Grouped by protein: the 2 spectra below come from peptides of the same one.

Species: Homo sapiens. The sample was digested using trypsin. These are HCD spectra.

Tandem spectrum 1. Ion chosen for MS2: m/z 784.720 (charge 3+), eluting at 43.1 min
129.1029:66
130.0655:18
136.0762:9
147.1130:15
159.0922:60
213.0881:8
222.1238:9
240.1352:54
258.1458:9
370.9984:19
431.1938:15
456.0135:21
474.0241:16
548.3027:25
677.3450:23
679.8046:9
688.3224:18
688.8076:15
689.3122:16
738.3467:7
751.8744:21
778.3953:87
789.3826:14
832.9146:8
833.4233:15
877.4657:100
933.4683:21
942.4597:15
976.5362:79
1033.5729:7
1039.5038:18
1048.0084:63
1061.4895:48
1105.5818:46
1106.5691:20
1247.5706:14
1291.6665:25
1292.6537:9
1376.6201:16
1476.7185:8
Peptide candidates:
1. KQ[Deamidated]PDFATSGQWEVVTESEGKK	very high
Ions assigned: 147.1130 y1 | 548.3027 y5 | 677.3450 y6 | 778.3953 y7 | 877.4657 y8 | 976.5362 y9 | 1105.5818 y10 | 1291.6665 y11 | 1476.7185 y13 | 832.9146 y15^2 | 1048.0084 y19^2 | 258.1458 b2 | 688.3224 b6 | 789.3826 b7 | 1061.4895 b10 | 1247.5706 b11 | 1376.6201 b12 | 688.8076 b12^2 | 738.3467 b13^2 | 129.1029 y1-H2O | 1039.5038 y19-NH3^2 | 240.1352 b2-H2O | 679.8046 b12-H2O^2 | 213.0881 internal PD | 431.1938 internal PDFA | 159.0922 imm W | 689.3122 b12^2 isotope | 833.4233 y15^2 isotope

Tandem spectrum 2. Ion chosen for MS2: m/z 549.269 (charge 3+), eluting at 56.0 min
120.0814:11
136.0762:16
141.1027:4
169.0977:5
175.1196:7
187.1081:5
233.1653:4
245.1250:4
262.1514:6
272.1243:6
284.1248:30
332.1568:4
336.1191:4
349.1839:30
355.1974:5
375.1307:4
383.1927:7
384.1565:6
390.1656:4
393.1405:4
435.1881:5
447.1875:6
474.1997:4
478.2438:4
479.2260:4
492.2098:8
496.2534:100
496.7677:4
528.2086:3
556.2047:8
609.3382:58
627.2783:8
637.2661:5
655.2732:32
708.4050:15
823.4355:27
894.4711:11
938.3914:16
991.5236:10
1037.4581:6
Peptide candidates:
1. VGDYGYPADVLFSSR	very high
Ions assigned: 175.1196 y1 | 262.1514 y2 | 349.1839 y3 | 496.2534 y4 | 609.3382 y5 | 708.4050 y6 | 823.4355 y7 | 894.4711 y8 | 991.5236 y9 | 272.1243 b3 | 435.1881 b4 | 492.2098 b5 | 655.2732 b6 | 938.3914 b9 | 1037.4581 b10 | 245.1250 y2-NH3 | 332.1568 y3-NH3 | 478.2438 y4-H2O | 479.2260 y4-NH3 | 474.1997 b5-H2O | 637.2661 b6-H2O | 627.2783 a6 | 141.1027 internal PA-CO | 169.0977 internal PA | 284.1248 internal PAD | 336.1191 internal GDY | 383.1927 internal PADV | 384.1565 internal YGY | 393.1405 internal GDYG | 447.1875 internal YPAD | 120.0814 imm F | 136.0762 imm Y

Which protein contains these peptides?
Flavin-containing monooxygenase 5 (FMO5, P49326).

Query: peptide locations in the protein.
KQPDFATSGQWEVVTESEGKK (116-136), VGDYGYPADVLFSSR (225-239).

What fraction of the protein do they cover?
36/533 residues (7%).